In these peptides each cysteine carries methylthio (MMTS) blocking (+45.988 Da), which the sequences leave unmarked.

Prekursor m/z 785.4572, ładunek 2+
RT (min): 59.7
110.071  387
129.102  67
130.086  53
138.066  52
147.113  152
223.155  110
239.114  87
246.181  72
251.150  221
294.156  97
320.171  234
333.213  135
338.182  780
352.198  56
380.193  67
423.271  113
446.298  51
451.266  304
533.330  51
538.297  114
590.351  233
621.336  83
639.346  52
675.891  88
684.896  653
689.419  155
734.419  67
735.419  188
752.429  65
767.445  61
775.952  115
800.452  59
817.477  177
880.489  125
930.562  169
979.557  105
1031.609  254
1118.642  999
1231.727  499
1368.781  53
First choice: VTHLSTLQVGSLSVK as its M+1 isotope
P(correct): 0.90
Other contenders: nothing close
Modified residues: none; Calculated monoisotopic mass: 1567.8934 Da; Matched intensity: 96%; Bond coverage: 14 of 14; Measured neutral mass: 1568.900 Da (M+1 peak)
Assignments: 147.113 y1 | 246.181 y2 | 333.213 y3 | 446.298 y4 | 533.330 y5 | 590.351 y6 | 689.419 y7 | 817.477 y8 | 930.562 y9 | 1031.609 y10 | 1118.642 y11 | 1231.727 y12 | 1368.781 y13 | 684.896 y13(2+) | 735.419 y14(2+) | 338.182 b3 | 451.266 b4 | 538.297 b5 | 639.346 b6 | 752.429 b7 | 880.489 b8 | 979.557 b9 | 129.102 y1-H2O | 130.086 y1-NH3 | 800.452 y8-NH3 | 675.891 y13-H2O(2+) | 320.171 b3-H2O | 621.336 b6-H2O | 734.419 b7-H2O | 423.271 a4 | 775.952 precursor-H2O(2+) | 223.155 internal HL-CO | 239.114 internal TH | 251.150 internal HL | 352.198 internal THL | 110.071 imm. H

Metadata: The sample was sourced from Rattus norvegicus. Digested with trypsin. MS2 spectra: HCD, acquired on Orbitrap Exploris 480.